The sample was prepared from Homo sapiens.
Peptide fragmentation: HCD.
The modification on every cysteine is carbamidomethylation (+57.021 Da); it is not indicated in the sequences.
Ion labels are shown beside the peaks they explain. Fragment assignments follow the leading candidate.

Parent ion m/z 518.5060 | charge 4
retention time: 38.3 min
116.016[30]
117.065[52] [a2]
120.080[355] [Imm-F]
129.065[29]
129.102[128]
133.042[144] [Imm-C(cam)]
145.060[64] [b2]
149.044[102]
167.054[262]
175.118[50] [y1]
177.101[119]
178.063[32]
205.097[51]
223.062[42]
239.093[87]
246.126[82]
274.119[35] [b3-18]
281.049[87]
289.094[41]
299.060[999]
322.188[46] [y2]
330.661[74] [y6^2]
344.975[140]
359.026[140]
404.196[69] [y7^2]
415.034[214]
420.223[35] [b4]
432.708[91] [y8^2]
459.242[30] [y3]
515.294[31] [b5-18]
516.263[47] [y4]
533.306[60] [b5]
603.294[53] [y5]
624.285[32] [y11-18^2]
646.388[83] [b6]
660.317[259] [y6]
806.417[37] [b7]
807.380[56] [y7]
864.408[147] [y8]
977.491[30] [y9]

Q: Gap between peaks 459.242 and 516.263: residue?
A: That is a gap of 57.021, so it matches glycine (G) (residue mass 57.021).

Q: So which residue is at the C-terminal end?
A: Arginine, i.e. R.

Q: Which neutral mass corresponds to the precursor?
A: That works out to 2069.995 Da: (m/z − 1.00728) × 4.

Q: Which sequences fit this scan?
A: {"SGFKLLCQCLGFGSGHFR": 0.99}